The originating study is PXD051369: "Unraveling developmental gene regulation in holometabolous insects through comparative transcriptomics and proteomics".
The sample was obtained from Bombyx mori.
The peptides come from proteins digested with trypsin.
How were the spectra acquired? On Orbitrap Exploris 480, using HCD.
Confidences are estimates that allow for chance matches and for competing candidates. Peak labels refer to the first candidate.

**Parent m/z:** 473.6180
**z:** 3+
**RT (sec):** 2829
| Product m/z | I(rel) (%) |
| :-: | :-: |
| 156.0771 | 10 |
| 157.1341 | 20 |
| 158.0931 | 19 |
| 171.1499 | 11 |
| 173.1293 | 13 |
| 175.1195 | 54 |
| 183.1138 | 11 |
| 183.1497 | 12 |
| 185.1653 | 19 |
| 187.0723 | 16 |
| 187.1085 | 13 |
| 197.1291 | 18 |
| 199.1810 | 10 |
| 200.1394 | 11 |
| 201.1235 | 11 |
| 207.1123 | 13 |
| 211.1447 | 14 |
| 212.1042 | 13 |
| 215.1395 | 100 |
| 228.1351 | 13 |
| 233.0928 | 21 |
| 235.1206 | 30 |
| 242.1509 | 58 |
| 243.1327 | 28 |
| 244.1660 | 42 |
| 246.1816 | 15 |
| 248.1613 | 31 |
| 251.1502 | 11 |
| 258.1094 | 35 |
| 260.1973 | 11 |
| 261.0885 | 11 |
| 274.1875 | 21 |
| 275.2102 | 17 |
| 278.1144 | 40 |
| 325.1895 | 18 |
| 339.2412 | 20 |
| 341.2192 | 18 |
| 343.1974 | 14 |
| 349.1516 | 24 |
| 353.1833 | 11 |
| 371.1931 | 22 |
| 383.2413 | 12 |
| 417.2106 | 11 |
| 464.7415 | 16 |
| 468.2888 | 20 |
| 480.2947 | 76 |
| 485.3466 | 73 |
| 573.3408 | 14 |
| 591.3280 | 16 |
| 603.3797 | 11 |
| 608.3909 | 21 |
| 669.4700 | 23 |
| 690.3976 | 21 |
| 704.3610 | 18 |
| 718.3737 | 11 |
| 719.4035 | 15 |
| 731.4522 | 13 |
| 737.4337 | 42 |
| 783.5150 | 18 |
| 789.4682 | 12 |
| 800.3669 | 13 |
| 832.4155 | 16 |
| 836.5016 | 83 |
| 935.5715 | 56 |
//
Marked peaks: 215.14 -> a2; 242.15 -> int. GAI; 243.13 -> b2; 246.18 -> y2; 258.11 -> int. EGA; 341.22 -> int. GAIV; 343.20 -> a4; 353.18 -> b4-18; 371.19 -> b4; 383.24 -> y3; 468.29 -> y8^2; 480.29 -> y4; 608.39 -> y5; 737.43 -> y6; 836.50 -> y7; 935.57 -> y8
Rank 1: LEGAIVVEKPHVK, 99%
Modified residues: none; Elemental formula: C65H111N17O18; Matched intensity: 40%; Bond coverage: 9 of 12; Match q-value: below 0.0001; From protein: Vacuolar protein sorting-associated protein 4 (VPS4, D0FH76); Position in protein: 114-126; Stretches of unproven order: L1-E2, G3-A4, V12-K13